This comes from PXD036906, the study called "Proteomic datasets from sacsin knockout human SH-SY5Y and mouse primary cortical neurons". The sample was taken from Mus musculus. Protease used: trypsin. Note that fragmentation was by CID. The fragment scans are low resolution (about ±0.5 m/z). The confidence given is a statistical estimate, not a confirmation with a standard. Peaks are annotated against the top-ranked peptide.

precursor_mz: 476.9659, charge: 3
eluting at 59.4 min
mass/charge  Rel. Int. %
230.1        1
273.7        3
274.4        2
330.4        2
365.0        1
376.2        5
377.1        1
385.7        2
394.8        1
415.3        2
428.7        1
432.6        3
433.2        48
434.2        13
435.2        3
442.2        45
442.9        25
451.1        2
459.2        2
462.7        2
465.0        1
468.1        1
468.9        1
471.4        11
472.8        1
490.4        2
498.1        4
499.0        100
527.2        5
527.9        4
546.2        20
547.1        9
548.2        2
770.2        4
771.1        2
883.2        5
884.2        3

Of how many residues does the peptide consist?
9 amino acid residues.

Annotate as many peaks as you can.
y1 = 376.2, y2 = 433.2, y3 = 546.2, y3(2+) = 273.7, y4(2+) = 330.4, b5 = 770.2, b5(2+) = 385.7, b6 = 883.2, b6(2+) = 442.2, b7(2+) = 499.0, y1 13C = 377.1, y2 13C = 434.2, y3 13C = 547.1, b5 13C = 771.1, b6 13C = 884.2

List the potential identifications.
[+229.1629]-VPETNILGK[+229.1629], 0.99

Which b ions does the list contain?
b5, b6 and b7.